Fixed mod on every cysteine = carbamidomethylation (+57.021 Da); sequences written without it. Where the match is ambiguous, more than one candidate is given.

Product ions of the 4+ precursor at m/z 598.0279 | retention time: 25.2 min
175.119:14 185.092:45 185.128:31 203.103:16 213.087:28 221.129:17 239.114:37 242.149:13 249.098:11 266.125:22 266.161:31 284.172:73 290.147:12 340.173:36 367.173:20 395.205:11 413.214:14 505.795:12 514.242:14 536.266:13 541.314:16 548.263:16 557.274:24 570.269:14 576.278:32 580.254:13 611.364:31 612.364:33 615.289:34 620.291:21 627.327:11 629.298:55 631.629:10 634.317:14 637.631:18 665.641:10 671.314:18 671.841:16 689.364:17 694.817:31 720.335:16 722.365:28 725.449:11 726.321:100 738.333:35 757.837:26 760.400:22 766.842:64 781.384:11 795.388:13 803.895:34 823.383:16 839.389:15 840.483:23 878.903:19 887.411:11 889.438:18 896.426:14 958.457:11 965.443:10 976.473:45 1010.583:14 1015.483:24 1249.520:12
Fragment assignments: 726.321 (b6-H2O), 284.172 (y2), 766.842 (y14++), 629.298 (y11++), 976.473 (y8), 239.114 (internal TH), 738.333 (y13++), 576.278 (y4), 694.817 (y12++), 266.161 (y2-H2O), 185.128 (internal AL), 213.087 (b2-H2O), 757.837 (y14-H2O++), 557.274 (y9++), 760.400 (y6), 266.125 (internal HQ), 620.291 (y11-H2O++), 367.173 (internal THQ), 878.903 (y16-NH3++), 889.438 (y7), 637.631 (y17+++), 671.314 (y18+++), 689.364 (y5), 823.383 (y15++), 548.263 (y9-H2O++), 720.335 (y19+++), 203.103 (a2), 514.242 (internal FTHQ), 413.214 (y3), 896.426 (b8-H2O), 242.149 (internal QL), 958.457 (y8-H2O), 395.205 (y3-H2O), 887.411 (y16++)
Peptide call: ETFTHQLGSMGSHSEALYEHK (firm, 99%)
Molecular formula: C103H153N29O35S
Precursor mass error: +0.9 ppm
Bonds covered: 17 of 20
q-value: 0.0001
Residues whose order the peaks leave open: E1-T2, G11-S12, H20-K21

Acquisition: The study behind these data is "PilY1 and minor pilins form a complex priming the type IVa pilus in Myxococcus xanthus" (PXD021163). Organism(s): Myxococcus xanthus DK 1622. Sample conditions: strain: DK1622 derivative. Protease for the digest: trypsin. Recorded on Q Exactive.